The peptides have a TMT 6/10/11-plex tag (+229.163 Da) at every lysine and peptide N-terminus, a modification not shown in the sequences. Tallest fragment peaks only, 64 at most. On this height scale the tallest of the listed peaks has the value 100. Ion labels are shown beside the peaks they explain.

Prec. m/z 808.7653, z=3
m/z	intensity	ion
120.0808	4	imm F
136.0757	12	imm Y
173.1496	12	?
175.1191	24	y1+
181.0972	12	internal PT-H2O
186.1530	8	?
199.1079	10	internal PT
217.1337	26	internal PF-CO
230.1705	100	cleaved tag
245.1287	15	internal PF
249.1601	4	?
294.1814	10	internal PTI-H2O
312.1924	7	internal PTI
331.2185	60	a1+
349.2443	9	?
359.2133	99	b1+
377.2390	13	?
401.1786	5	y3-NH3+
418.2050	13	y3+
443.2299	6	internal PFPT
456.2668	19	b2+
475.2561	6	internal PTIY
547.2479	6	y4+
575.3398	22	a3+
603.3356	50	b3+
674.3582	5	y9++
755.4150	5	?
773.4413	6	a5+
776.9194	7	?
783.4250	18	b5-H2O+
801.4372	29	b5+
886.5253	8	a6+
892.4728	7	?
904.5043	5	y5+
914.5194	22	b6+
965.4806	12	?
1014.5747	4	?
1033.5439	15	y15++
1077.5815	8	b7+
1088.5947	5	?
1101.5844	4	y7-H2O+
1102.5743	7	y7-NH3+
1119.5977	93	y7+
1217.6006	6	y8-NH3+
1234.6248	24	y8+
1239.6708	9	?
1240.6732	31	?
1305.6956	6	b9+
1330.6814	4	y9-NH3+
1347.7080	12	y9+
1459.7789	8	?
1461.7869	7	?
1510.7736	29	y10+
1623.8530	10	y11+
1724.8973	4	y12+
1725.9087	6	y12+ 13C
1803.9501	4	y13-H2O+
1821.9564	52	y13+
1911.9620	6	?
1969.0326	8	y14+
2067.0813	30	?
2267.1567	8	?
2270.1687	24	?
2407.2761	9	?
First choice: EPFPTIYIDSQKENER
Est. probability: 99%
Molecular formula: C103[13C]8H172N24[15N]2O34; Matched intensity: 80%; Backbone bonds with an ion: 13 of 15; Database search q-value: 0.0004; Neutral mass: 2423.274 Da; Order taken from the database: S10-Q11, N14-E15

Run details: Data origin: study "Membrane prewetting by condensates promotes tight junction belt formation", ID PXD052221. Sample source (organism): Canis lupus familiaris. Recorded for this sample: strain: MDCK-II. The proteins underwent trypsin digestion. Run on Orbitrap Fusion Lumos.